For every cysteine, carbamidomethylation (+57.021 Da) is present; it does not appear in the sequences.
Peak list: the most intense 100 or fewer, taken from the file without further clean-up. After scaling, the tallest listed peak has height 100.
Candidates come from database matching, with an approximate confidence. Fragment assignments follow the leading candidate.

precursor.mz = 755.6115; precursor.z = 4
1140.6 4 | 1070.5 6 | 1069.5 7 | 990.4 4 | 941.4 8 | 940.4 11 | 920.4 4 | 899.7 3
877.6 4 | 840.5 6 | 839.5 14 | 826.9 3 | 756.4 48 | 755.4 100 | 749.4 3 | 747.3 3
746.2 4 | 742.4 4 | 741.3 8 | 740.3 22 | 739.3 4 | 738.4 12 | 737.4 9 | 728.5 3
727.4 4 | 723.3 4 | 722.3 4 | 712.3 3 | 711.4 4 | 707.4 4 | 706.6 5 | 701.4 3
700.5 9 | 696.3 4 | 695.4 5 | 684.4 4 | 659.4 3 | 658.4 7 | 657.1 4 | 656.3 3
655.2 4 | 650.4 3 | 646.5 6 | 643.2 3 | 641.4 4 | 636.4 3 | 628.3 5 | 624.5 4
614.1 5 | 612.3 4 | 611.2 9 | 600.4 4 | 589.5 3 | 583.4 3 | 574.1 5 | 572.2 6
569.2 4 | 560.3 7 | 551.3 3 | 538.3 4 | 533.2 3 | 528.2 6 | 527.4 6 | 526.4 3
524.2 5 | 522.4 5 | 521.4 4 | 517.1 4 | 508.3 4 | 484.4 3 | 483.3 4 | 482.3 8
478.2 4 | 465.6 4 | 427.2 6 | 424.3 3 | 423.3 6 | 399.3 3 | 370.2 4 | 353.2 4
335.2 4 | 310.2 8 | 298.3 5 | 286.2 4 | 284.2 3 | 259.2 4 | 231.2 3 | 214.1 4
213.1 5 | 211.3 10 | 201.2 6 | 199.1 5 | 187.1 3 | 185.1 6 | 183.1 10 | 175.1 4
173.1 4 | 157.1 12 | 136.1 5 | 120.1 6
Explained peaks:
- 175.1: y1+ +R
- 335.2: y2+ +C
- 482.3: y3+ +F
- 611.2: y4+ +E
- 740.3: y5+ +E
- 839.5: y6+ +V
- 940.4: y7+ +T
- 1069.5: y8+ +E
- 185.1: b2+ +AI
- 706.6: b7+
- 551.3: b11++
- 722.3: y5-H2O+
- 723.3: y5-NH3+
- 157.1: a2+ or y1-H2O+
- 120.1: imm(F)
- 612.3: y4+ M+1
- 741.3: y5+ M+1
- 840.5: y6+ M+1
- 941.4: y7+ M+1
- 1070.5: y8+ M+1
Possible identities: {"AIPLVLVSGNHDIGNT(+79.97)PTAETVEEFCR": "50%", "AIPLVLVSGNHDIGNTPT(+79.97)AETVEEFCR": "45%", "AIPLVLVS(+79.97)GNHDIGNTPTAETVEEFCR": "5%"}

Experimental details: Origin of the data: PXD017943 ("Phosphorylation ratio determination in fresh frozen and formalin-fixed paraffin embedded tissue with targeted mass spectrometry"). The sample is from Homo sapiens. The measurements were made on Orbitrap Fusion Lumos. MS2 resolution: low (0.5 m/z tolerance).